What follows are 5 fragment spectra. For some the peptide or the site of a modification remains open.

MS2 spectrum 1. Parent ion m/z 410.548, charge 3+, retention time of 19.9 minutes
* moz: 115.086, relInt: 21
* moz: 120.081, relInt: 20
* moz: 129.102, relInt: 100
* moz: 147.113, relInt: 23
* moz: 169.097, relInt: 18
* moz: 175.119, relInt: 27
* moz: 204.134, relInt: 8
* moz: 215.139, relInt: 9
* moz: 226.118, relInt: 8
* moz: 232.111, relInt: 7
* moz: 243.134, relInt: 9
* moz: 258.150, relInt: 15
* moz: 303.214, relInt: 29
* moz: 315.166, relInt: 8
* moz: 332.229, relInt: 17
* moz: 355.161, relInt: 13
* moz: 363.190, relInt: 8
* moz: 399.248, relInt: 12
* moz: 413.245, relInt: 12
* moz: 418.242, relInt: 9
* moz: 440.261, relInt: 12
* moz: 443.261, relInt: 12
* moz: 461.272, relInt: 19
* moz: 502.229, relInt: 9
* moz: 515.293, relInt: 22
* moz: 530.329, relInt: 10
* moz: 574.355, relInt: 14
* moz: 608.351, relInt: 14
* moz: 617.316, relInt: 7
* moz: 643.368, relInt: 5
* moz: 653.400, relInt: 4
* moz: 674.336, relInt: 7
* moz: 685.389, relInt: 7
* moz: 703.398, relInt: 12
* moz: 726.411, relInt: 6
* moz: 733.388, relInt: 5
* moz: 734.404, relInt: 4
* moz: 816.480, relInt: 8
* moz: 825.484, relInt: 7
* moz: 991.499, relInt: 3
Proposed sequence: AAPGAEFAPN[Deamidated]KR
Reliability: 80%
Fragment ions:
* moz: 115.086, relInt: 21, label: a2+
* moz: 120.081, relInt: 20, label: immonium F
* moz: 129.102, relInt: 100, label: n/a
* moz: 147.113, relInt: 23, label: n/a
* moz: 169.097, relInt: 18, label: n/a
* moz: 175.119, relInt: 27, label: y1+
* moz: 204.134, relInt: 8, label: n/a
* moz: 215.139, relInt: 9, label: n/a
* moz: 226.118, relInt: 8, label: int(APG)
* moz: 232.111, relInt: 7, label: n/a
* moz: 243.134, relInt: 9, label: n/a
* moz: 258.150, relInt: 15, label: y4++
* moz: 303.214, relInt: 29, label: y2+
* moz: 315.166, relInt: 8, label: n/a
* moz: 332.229, relInt: 17, label: n/a
* moz: 355.161, relInt: 13, label: int(PGAE)
* moz: 363.190, relInt: 8, label: y10+++
* moz: 399.248, relInt: 12, label: n/a
* moz: 413.245, relInt: 12, label: n/a
* moz: 418.242, relInt: 9, label: y3+
* moz: 440.261, relInt: 12, label: n/a
* moz: 443.261, relInt: 12, label: n/a
* moz: 461.272, relInt: 19, label: n/a
* moz: 502.229, relInt: 9, label: int(PGAEF)
* moz: 515.293, relInt: 22, label: y4+
* moz: 530.329, relInt: 10, label: n/a
* moz: 574.355, relInt: 14, label: n/a
* moz: 608.351, relInt: 14, label: n/a
* moz: 617.316, relInt: 7, label: n/a
* moz: 643.368, relInt: 5, label: n/a
* moz: 653.400, relInt: 4, label: n/a
* moz: 674.336, relInt: 7, label: n/a
* moz: 685.389, relInt: 7, label: n/a
* moz: 703.398, relInt: 12, label: n/a
* moz: 726.411, relInt: 6, label: n/a
* moz: 733.388, relInt: 5, label: n/a
* moz: 734.404, relInt: 4, label: n/a
* moz: 816.480, relInt: 8, label: n/a
* moz: 825.484, relInt: 7, label: n/a
* moz: 991.499, relInt: 3, label: n/a

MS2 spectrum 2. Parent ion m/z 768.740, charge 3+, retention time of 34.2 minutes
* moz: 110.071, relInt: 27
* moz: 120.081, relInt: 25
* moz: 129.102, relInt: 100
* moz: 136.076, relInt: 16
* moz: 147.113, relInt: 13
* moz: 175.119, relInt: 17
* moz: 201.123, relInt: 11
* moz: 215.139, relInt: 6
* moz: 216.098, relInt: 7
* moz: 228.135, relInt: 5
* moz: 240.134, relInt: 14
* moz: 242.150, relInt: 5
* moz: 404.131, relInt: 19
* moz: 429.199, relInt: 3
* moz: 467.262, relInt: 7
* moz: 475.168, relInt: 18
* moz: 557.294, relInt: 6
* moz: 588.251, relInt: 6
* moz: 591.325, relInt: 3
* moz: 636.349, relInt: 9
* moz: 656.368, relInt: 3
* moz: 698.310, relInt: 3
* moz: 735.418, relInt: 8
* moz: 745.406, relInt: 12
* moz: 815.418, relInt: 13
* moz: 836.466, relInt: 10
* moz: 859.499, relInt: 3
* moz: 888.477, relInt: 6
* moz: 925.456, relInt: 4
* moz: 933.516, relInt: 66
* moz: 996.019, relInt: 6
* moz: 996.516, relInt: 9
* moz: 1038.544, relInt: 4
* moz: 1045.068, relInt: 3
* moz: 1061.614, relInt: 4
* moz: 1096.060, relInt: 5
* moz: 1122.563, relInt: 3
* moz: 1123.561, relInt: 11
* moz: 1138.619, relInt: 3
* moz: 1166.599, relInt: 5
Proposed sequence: C[Pyro-carbamidomethyl]LM[Oxidation]ALKVPTTEKPTVTVNFR
Reliability: 75%
Fragment ions:
* moz: 110.071, relInt: 27, label: n/a
* moz: 120.081, relInt: 25, label: immonium F
* moz: 129.102, relInt: 100, label: n/a
* moz: 136.076, relInt: 16, label: n/a
* moz: 147.113, relInt: 13, label: n/a
* moz: 175.119, relInt: 17, label: y1+
* moz: 201.123, relInt: 11, label: int(TV)
* moz: 215.139, relInt: 6, label: n/a
* moz: 216.098, relInt: 7, label: n/a
* moz: 228.135, relInt: 5, label: n/a
* moz: 240.134, relInt: 14, label: n/a
* moz: 242.150, relInt: 5, label: n/a
* moz: 404.131, relInt: 19, label: b3+
* moz: 429.199, relInt: 3, label: int(PTTE)
* moz: 467.262, relInt: 7, label: y8++
* moz: 475.168, relInt: 18, label: b4+
* moz: 557.294, relInt: 6, label: int(PTTEK)
* moz: 588.251, relInt: 6, label: b5+
* moz: 591.325, relInt: 3, label: n/a
* moz: 636.349, relInt: 9, label: y5+
* moz: 656.368, relInt: 3, label: n/a
* moz: 698.310, relInt: 3, label: n/a
* moz: 735.418, relInt: 8, label: y6+
* moz: 745.406, relInt: 12, label: y13++
* moz: 815.418, relInt: 13, label: b7+
* moz: 836.466, relInt: 10, label: y7+
* moz: 859.499, relInt: 3, label: n/a
* moz: 888.477, relInt: 6, label: n/a
* moz: 925.456, relInt: 4, label: n/a
* moz: 933.516, relInt: 66, label: y8+
* moz: 996.019, relInt: 6, label: n/a
* moz: 996.516, relInt: 9, label: n/a
* moz: 1038.544, relInt: 4, label: n/a
* moz: 1045.068, relInt: 3, label: n/a
* moz: 1061.614, relInt: 4, label: y9+
* moz: 1096.060, relInt: 5, label: n/a
* moz: 1122.563, relInt: 3, label: n/a
* moz: 1123.561, relInt: 11, label: n/a
* moz: 1138.619, relInt: 3, label: n/a
* moz: 1166.599, relInt: 5, label: n/a

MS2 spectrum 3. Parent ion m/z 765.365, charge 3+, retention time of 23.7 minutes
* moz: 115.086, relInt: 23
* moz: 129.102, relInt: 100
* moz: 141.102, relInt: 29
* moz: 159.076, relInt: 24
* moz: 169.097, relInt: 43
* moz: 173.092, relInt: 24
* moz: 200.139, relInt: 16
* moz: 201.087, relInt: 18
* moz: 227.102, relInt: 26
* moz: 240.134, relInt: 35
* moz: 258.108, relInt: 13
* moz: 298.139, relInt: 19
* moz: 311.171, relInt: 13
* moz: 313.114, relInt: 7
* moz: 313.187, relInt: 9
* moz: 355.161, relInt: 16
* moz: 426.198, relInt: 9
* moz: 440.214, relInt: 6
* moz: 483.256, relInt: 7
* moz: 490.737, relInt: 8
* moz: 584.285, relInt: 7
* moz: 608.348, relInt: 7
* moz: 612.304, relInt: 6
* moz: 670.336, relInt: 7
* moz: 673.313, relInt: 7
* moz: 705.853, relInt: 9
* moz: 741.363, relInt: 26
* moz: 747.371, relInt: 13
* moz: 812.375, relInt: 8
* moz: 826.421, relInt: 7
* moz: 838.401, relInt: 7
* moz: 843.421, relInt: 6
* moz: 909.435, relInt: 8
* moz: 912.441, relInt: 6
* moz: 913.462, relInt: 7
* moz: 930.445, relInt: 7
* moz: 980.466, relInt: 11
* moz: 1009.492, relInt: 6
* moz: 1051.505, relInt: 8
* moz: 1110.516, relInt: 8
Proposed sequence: EGKC[Carbamidomethyl]HLSLGNAMAAC[Carbamidomethyl]RSFQR with an M+1 precursor
Reliability: 60%
Fragment ions:
* moz: 115.086, relInt: 23, label: n/a
* moz: 129.102, relInt: 100, label: n/a
* moz: 141.102, relInt: 29, label: n/a
* moz: 159.076, relInt: 24, label: a2+
* moz: 169.097, relInt: 43, label: n/a
* moz: 173.092, relInt: 24, label: n/a
* moz: 200.139, relInt: 16, label: n/a
* moz: 201.087, relInt: 18, label: n/a
* moz: 227.102, relInt: 26, label: n/a
* moz: 240.134, relInt: 35, label: n/a
* moz: 258.108, relInt: 13, label: n/a
* moz: 298.139, relInt: 19, label: b3-NH3+
* moz: 311.171, relInt: 13, label: n/a
* moz: 313.114, relInt: 7, label: n/a
* moz: 313.187, relInt: 9, label: n/a
* moz: 355.161, relInt: 16, label: n/a
* moz: 426.198, relInt: 9, label: n/a
* moz: 440.214, relInt: 6, label: n/a
* moz: 483.256, relInt: 7, label: n/a
* moz: 490.737, relInt: 8, label: n/a
* moz: 584.285, relInt: 7, label: b11++
* moz: 608.348, relInt: 7, label: n/a
* moz: 612.304, relInt: 6, label: n/a
* moz: 670.336, relInt: 7, label: n/a
* moz: 673.313, relInt: 7, label: n/a
* moz: 705.853, relInt: 9, label: n/a
* moz: 741.363, relInt: 26, label: y13++
* moz: 747.371, relInt: 13, label: n/a
* moz: 812.375, relInt: 8, label: b7+
* moz: 826.421, relInt: 7, label: n/a
* moz: 838.401, relInt: 7, label: n/a
* moz: 843.421, relInt: 6, label: n/a
* moz: 909.435, relInt: 8, label: n/a
* moz: 912.441, relInt: 6, label: n/a
* moz: 913.462, relInt: 7, label: n/a
* moz: 930.445, relInt: 7, label: n/a
* moz: 980.466, relInt: 11, label: n/a
* moz: 1009.492, relInt: 6, label: n/a
* moz: 1051.505, relInt: 8, label: n/a
* moz: 1110.516, relInt: 8, label: n/a

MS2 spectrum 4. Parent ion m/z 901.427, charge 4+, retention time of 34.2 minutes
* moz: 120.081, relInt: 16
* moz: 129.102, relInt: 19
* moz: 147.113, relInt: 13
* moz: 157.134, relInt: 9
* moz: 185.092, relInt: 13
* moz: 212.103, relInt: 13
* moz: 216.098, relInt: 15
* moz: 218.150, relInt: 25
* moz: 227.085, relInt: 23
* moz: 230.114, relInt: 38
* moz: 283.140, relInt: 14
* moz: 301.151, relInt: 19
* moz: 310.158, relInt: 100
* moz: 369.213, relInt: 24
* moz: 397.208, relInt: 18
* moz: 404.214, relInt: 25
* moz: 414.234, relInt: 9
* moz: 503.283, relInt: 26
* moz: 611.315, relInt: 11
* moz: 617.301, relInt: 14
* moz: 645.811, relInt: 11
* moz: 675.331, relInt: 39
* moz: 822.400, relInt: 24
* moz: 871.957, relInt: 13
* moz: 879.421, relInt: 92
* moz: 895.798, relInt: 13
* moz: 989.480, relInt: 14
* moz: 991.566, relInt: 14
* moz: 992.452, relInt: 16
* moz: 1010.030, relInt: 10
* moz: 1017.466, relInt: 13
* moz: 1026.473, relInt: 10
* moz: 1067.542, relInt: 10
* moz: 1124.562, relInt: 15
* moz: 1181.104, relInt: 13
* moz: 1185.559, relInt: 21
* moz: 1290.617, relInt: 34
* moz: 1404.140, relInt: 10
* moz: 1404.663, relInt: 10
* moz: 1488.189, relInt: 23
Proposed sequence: QTAISQPASGNTFSHHSMVSMLGK[Biotin]GFGDVGEAK
Reliability: 40%
Fragment ions:
* moz: 120.081, relInt: 16, label: immonium F
* moz: 129.102, relInt: 19, label: y1-H2O+
* moz: 147.113, relInt: 13, label: y1+
* moz: 157.134, relInt: 9, label: n/a
* moz: 185.092, relInt: 13, label: n/a
* moz: 212.103, relInt: 13, label: b2-H2O+
* moz: 216.098, relInt: 15, label: int(SQ)
* moz: 218.150, relInt: 25, label: y2+
* moz: 227.085, relInt: 23, label: n/a
* moz: 230.114, relInt: 38, label: b2+
* moz: 283.140, relInt: 14, label: b3-H2O+
* moz: 301.151, relInt: 19, label: b3+
* moz: 310.158, relInt: 100, label: n/a
* moz: 369.213, relInt: 24, label: n/a
* moz: 397.208, relInt: 18, label: b4-NH3+
* moz: 404.214, relInt: 25, label: y4+
* moz: 414.234, relInt: 9, label: b4+
* moz: 503.283, relInt: 26, label: y5+
* moz: 611.315, relInt: 11, label: b6-H2O+
* moz: 617.301, relInt: 14, label: y10++
* moz: 645.811, relInt: 11, label: y11++
* moz: 675.331, relInt: 39, label: y7+
* moz: 822.400, relInt: 24, label: y8+
* moz: 871.957, relInt: 13, label: n/a
* moz: 879.421, relInt: 92, label: y9+
* moz: 895.798, relInt: 13, label: n/a
* moz: 989.480, relInt: 14, label: n/a
* moz: 991.566, relInt: 14, label: n/a
* moz: 992.452, relInt: 16, label: n/a
* moz: 1010.030, relInt: 10, label: n/a
* moz: 1017.466, relInt: 13, label: n/a
* moz: 1026.473, relInt: 10, label: b20-NH3++
* moz: 1067.542, relInt: 10, label: n/a
* moz: 1124.562, relInt: 15, label: n/a
* moz: 1181.104, relInt: 13, label: n/a
* moz: 1185.559, relInt: 21, label: b23++
* moz: 1290.617, relInt: 34, label: y11+
* moz: 1404.140, relInt: 10, label: n/a
* moz: 1404.663, relInt: 10, label: n/a
* moz: 1488.189, relInt: 23, label: n/a

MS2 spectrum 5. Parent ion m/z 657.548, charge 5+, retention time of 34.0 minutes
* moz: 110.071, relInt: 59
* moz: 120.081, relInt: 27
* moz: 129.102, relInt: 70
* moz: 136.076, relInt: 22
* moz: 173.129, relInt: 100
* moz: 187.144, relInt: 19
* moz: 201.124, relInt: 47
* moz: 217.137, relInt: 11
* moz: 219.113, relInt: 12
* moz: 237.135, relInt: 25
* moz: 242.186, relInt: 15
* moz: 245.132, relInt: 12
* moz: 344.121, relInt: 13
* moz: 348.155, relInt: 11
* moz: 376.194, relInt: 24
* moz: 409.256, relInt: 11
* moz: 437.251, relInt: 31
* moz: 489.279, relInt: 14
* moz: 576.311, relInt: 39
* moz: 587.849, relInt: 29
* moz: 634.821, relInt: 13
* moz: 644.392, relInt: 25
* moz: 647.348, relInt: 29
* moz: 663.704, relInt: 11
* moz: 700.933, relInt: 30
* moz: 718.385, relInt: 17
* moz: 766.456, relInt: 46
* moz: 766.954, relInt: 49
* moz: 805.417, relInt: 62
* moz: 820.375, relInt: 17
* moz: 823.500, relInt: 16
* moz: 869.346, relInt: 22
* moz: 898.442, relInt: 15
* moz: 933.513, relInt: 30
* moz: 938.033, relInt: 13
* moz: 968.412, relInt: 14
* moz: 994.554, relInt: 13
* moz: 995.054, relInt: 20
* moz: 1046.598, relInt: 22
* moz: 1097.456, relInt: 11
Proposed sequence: SIVHPSYNSN[Ammonia-loss]TLNNDIMLIKLKSAASLNSR
Reliability: 55%
Alternative assignments: SIVHPSYN[Ammonia-loss]SNTLNNDIMLIKLKSAASLNSR (confidence 5%)
Fragment ions (best match):
* moz: 110.071, relInt: 59, label: immonium H
* moz: 120.081, relInt: 27, label: n/a
* moz: 129.102, relInt: 70, label: n/a
* moz: 136.076, relInt: 22, label: immonium Y
* moz: 173.129, relInt: 100, label: a2+
* moz: 187.144, relInt: 19, label: n/a
* moz: 201.124, relInt: 47, label: b2+
* moz: 217.137, relInt: 11, label: int(IM-CO)
* moz: 219.113, relInt: 12, label: n/a
* moz: 237.135, relInt: 25, label: int(VH)
* moz: 242.186, relInt: 15, label: int(IK)
* moz: 245.132, relInt: 12, label: int(IM)
* moz: 344.121, relInt: 13, label: int(NND)
* moz: 348.155, relInt: 11, label: int(PSY)
* moz: 376.194, relInt: 24, label: y3+
* moz: 409.256, relInt: 11, label: a4+
* moz: 437.251, relInt: 31, label: b4+
* moz: 489.279, relInt: 14, label: y4+
* moz: 576.311, relInt: 39, label: y5+
* moz: 587.849, relInt: 29, label: y11++
* moz: 634.821, relInt: 13, label: n/a
* moz: 644.392, relInt: 25, label: y12++
* moz: 647.348, relInt: 29, label: y6+
* moz: 663.704, relInt: 11, label: n/a
* moz: 700.933, relInt: 30, label: y13++
* moz: 718.385, relInt: 17, label: y7+
* moz: 766.456, relInt: 46, label: y14++
* moz: 766.954, relInt: 49, label: y14++ isotope
* moz: 805.417, relInt: 62, label: y8+
* moz: 820.375, relInt: 17, label: b15++
* moz: 823.500, relInt: 16, label: n/a
* moz: 869.346, relInt: 22, label: n/a
* moz: 898.442, relInt: 15, label: b8+
* moz: 933.513, relInt: 30, label: y9+
* moz: 938.033, relInt: 13, label: n/a
* moz: 968.412, relInt: 14, label: n/a
* moz: 994.554, relInt: 13, label: y18++
* moz: 995.054, relInt: 20, label: y18++ isotope
* moz: 1046.598, relInt: 22, label: y10+
* moz: 1097.456, relInt: 11, label: n/a

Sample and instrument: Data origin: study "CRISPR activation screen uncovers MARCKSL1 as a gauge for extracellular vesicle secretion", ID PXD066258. This one is from Homo sapiens. Digestion enzyme: trypsin. Fragmented using HCD.